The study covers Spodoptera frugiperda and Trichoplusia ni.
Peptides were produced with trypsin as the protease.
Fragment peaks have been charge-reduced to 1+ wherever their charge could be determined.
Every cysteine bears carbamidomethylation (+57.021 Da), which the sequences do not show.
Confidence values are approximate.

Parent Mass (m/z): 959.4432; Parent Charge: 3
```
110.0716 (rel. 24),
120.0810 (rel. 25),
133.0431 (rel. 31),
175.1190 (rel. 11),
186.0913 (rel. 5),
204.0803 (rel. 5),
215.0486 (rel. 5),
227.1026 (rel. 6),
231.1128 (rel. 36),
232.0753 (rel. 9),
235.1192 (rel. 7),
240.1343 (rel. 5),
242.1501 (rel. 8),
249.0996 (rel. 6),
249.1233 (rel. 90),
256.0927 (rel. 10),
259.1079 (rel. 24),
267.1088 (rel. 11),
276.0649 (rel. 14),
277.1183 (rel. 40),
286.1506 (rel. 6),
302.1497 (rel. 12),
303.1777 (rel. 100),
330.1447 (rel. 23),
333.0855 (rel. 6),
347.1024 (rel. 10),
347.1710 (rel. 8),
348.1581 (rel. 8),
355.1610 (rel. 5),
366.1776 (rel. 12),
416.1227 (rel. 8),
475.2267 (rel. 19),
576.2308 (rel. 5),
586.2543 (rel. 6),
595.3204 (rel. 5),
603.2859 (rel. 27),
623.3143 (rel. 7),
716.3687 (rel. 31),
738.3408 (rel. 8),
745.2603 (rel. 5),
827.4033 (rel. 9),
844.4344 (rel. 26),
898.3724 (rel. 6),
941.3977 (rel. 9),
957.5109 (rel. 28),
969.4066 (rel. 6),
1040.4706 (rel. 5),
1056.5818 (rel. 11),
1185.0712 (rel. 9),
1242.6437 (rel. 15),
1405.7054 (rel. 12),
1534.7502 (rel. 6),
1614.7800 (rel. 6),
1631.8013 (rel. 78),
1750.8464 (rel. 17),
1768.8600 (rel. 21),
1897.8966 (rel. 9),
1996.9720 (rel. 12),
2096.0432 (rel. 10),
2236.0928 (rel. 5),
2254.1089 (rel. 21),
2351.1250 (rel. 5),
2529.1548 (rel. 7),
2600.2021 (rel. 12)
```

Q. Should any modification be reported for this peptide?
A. Yes. Present: deamidation on N5.

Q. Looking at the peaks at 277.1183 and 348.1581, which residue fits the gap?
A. Delta = 71.0398; match: alanine (A) (residue mass 71.0371).

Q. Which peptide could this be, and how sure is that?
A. EFACN(deam)GTVVEHPEYGEVLQLQGDQR
Assignment confidence: 98%

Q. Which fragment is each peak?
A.
- 303.1777: y2
- 249.1233: a2
- 1631.8013: y14
- 277.1183: b2
- 716.3687: y6
- 133.0431: immonium C(cam)
- 957.5109: y8
- 603.2859: y5
- 844.4344: y7
- 120.0810: immonium F
- 259.1079: b2-H2O
- 110.0716: immonium H
- 330.1447: b3-H2O
- 2254.1089: y20
- 1768.8600: y15
- 475.2267: y4
- 1750.8464: y15-H2O
- 1242.6437: y11
- 276.0649: internal CN(deam)
- 2600.2021: y23
- 1405.7054: y12
- 1996.9720: y17
- 302.1497: y5^2+
- 366.1776: internal VEH
- 175.1190: y1
- 1056.5818: y9
- 267.1088: internal EH
- 347.1024: internal ACN(deam)
- 2096.0432: y18
- 1897.8966: y16
- 232.0753: internal AC
- 1185.0712: y21^2+
- 827.4033: y7-NH3
- 348.1581: b3
- 242.1501: internal LQ
- 2529.1548: y22
- 235.1192: internal HP
- 586.2543: y5-NH3
- 286.1506: y2-NH3
- 1614.7800: y14-NH3
- 1534.7502: y13
- 333.0855: internal CN(deam)G
- 227.1026: internal PE
- 249.0996: internal EH-H2O
- 204.0803: internal AC-CO
- 2351.1250: y21-H2O
- 576.2308: internal PEYGE
- 2236.0928: y20-H2O

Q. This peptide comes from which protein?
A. Eukaryotic translation initiation factor eIF1 (LOC118278568, A0A2H1W5E9, Spodoptera frugiperda), residues 63 to 87.

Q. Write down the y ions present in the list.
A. y1, y2, y4, y5, y6, y7, y8, y9, y11, y12, y13, y14, y15, y16, y17, y18, y20, y21, y22 and y23.

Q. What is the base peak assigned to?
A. The peak at m/z 303.1777 comes from y2, that is, the last 2 residues (QR), charge 1+.